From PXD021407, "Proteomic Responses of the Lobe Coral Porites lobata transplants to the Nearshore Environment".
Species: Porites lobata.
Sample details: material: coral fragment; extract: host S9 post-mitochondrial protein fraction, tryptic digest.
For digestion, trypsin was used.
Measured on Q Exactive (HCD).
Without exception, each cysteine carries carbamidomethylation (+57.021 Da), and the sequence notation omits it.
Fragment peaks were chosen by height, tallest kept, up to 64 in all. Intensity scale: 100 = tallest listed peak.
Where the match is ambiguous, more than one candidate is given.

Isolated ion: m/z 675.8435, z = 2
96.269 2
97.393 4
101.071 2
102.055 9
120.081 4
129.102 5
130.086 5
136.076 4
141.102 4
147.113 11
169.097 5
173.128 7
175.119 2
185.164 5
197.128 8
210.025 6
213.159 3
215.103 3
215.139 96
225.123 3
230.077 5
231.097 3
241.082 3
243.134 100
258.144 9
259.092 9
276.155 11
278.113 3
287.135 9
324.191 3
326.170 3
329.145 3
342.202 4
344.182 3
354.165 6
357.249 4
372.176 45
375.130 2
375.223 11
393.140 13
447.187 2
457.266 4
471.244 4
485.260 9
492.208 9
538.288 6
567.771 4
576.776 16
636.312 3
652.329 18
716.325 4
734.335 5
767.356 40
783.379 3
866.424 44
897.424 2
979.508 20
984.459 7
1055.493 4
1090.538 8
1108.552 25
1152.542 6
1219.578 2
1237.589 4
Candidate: LEELVDNYVEK
Confidence: high, 99%
Elemental formula: C60H95N13O22
Precursor error: +0.7 ppm
Share of listed intensity explained: 83%
Backbone bonds with an ion: 10 of 10
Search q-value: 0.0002
Neutral mass: 1349.672 Da
Residues the ladder does not order: none
Fragment annotation: Imm-E 102.055, y1-H2O 129.102, y1-NH3 130.086, Imm-Y 136.076, y1 147.113, internal-LV-CO 185.164, internal-LV 213.159, internal-VD 215.103, a2 215.139, b2-H2O 225.123, internal-DN 230.077, internal-EE-CO 231.097, internal-EE-H2O 241.082, b2 243.134, y2-H2O 258.144, internal-EE 259.092, y2 276.155, internal-NY 278.113, internal-ELV-H2O 324.191, internal-VDN 329.145, internal-ELV 342.202, a3 344.182, b3-H2O 354.165, b3 372.176, y3 375.223, internal-DNY 393.140, a4 457.266, internal-EELV 471.244, b4 485.260, internal-VDNY 492.208, y4 538.288, y5 652.329, y6 767.356, y7 866.424, y8 979.508, y9-H2O 1090.538, y9 1108.552, y10-H2O 1219.578, y10 1237.589